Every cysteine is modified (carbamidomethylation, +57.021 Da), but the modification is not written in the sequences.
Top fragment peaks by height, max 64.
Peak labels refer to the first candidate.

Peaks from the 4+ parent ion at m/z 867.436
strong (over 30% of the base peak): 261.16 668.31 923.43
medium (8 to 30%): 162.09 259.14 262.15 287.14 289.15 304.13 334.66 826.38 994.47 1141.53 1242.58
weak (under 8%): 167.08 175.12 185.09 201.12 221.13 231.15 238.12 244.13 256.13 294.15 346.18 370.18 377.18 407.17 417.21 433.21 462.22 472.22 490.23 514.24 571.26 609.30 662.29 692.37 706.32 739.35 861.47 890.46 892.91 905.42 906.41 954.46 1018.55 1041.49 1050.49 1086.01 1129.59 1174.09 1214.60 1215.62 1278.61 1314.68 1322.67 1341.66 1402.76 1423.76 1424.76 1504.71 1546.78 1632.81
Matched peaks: [(175.12, "y1 +R"), (262.15, "y2 +S"), (377.18, "y3 +D"), (514.24, "y4 +H"), (571.26, "y5 +G"), (668.31, "y6 +P"), (334.66, "y6++"), (739.35, "y7 +A"), (370.18, "y7++"), (826.38, "y8 +S"), (923.43, "y9 +P"), (462.22, "y9++"), (994.47, "y10 +A"), (1141.53, "y11 +F"), (1242.58, "y12 +T"), (1341.66, "y13 +V"), (1504.71, "y14 +Y"), (1632.81, "y15 +K"), (1322.67, "y25++"), (289.15, "b2 +[+26.0157]-YV"), (346.18, "b3 +G"), (433.21, "b4 +S"), (490.23, "b5 +G"), (905.42, "y9-H2O"), (906.41, "y9-NH3"), (472.22, "b5-H2O"), (706.32, "b7-H2O"), (162.09, "a1"), (261.16, "a2"), (167.08, "internal PS-H2O"), (185.09, "internal PS"), (201.12, "internal VT"), (238.12, "internal APS-H2O"), (244.13, "internal DK"), (256.13, "internal APS"), (407.17, "internal PGHD"), (417.21, "internal TFAP")]
Top candidate: [+26.0157]-YVGSGFSVGLQGSVNKIDKYVTFAPSAPGHDSR [fairly high]
PTMs: an acetaldehyde adduct on the N-terminus
Theoretical neutral mass: 3465.7317 Da
Matched intensity: 78%
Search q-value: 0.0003
Protein: OmpA/MotB domain protein (Fjoh_0697, A5FM39)
Location: 78-110
Species: Flavobacterium johnsoniae
Neutral mass: 3465.715 Da
Residues the ladder does not order: Y1-V2, F6-V8, G9-D18

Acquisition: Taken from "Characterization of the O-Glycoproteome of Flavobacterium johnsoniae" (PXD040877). The sample comes from Flavobacterium johnsoniae UW101. Sample details: strain: UW101; extract: SDS-PAGE gel bands, trypsin digest. The peptides come from proteins digested with trypsin. Acquisition was done on Orbitrap Fusion Lumos.